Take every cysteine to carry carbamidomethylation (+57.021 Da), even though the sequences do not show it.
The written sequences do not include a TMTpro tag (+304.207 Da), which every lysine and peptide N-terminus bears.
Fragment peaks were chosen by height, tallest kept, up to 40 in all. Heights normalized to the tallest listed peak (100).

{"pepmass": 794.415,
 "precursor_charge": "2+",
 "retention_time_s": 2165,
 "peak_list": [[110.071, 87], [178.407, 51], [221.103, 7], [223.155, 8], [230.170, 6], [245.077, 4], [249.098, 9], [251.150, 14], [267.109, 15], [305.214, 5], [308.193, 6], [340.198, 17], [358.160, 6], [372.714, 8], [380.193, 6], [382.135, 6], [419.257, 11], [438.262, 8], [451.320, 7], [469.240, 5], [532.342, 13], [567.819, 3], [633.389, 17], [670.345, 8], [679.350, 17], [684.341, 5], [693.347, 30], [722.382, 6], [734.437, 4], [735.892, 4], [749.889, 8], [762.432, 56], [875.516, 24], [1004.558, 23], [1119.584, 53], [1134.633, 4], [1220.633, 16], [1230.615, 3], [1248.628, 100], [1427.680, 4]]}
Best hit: NLTELEDEHLA
Conf.: almost certain
Molecular formula: C62[13C]7H111N15[15N]2O25
Matched intensity: 80%
Bond coverage: 10 of 10
From protein: Nuclear valosin-containing protein-like (NVL, O15381)
Termini: one end was not made by the enzyme
Order not shown by the fragments: none
Ion assignments: 1248.628 is b8, 110.071 is imm H, 762.432 is b4, 1119.584 is b7, 693.347 is b9^2+, 875.516 is b5, 1004.558 is b6, 633.389 is b3, 340.198 is y3, 1220.633 is a8, 267.109 is internal EH, 251.150 is internal HL, 532.342 is b2, 419.257 is b1, 249.098 is internal EH-H2O, 749.889 is b10^2+, 223.155 is internal HL-CO, 358.160 is internal LED, 380.193 is internal EHL, 382.135 is internal DEH, 684.341 is b9-H2O^2+, 305.214 is intact tag, 469.240 is y4, 734.437 is a4, 245.077 is internal ED, 1230.615 is b8-H2O

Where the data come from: Organism(s): Homo sapiens. Digestion enzyme: trypsin. Acquired on Orbitrap Fusion Lumos with HCD.